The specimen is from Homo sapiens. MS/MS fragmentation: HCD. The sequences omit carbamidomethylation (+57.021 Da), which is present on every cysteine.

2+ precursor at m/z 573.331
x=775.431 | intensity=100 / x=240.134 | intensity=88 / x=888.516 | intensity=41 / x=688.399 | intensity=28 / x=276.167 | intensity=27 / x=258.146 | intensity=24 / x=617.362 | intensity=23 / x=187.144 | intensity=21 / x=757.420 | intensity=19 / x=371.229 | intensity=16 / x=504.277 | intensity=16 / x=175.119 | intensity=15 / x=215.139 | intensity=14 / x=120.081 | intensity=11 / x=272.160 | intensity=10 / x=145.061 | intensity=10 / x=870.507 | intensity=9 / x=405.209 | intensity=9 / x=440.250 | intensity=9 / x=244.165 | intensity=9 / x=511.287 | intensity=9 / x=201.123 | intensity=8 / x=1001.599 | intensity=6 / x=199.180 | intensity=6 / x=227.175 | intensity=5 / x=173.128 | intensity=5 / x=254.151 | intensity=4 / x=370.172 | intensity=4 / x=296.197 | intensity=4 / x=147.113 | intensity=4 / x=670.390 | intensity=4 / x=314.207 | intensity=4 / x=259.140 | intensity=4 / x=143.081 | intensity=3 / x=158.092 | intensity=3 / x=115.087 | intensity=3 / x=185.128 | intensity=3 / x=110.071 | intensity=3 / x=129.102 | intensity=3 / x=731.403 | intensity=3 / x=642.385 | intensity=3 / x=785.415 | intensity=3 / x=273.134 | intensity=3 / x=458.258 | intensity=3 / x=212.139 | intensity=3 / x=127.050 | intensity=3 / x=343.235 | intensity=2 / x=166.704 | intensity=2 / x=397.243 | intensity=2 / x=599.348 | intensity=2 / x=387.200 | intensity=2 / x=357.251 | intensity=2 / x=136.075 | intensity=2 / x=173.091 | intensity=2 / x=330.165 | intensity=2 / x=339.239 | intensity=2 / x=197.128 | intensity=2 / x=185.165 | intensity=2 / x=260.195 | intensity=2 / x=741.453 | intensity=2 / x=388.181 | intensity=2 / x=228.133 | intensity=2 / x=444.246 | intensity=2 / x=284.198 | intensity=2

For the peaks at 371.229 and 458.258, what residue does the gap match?
The residue mass of serine (S) is 87.032, which matches the gap of 87.029.

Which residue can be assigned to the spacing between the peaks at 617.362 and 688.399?
gap=71.037; residue=alanine (A); residue mass=71.037

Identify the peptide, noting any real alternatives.
1) (carb)-TLLSALVETR [99%]

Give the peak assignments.
145.061 is b1; 158.092 is y1-NH3; 173.128 is internal-LS-CO; 175.119 is y1; 185.128 is internal-AL; 199.180 is internal-LL-CO; 201.123 is internal-LS; 227.175 is internal-LL; 240.134 is b2-H2O; 254.151 is internal-LSA-H2O; 258.146 is b2; 259.140 is y2-NH3; 272.160 is internal-LSA; 276.167 is y2; 284.198 is internal-ALV; 296.197 is internal-LLS-H2O; 314.207 is internal-LLS; 330.165 is internal-VET; 343.235 is a3; 371.229 is b3; 387.200 is y3-H2O; 388.181 is y3-NH3; 405.209 is y3; 440.250 is b4-H2O; 458.258 is b4; 504.277 is y4; 511.287 is b5-H2O; 599.348 is y5-H2O; 617.362 is y5; 642.385 is b6; 670.390 is y6-H2O; 688.399 is y6; 741.453 is b7; 757.420 is y7-H2O; 775.431 is y7; 888.516 is y8; 1001.599 is y9

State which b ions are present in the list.
b1, b2, b3, b4, b6 and b7.

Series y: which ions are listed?
y1, y2, y3, y4, y5, y6, y7, y8 and y9.

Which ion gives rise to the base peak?
mz=775.431; ion=y7; description=the last 7 residues (SALVETR), charge 1+

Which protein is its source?
Alpha-1-antichymotrypsin (SERPINA3, P01011), residues 381 to 390.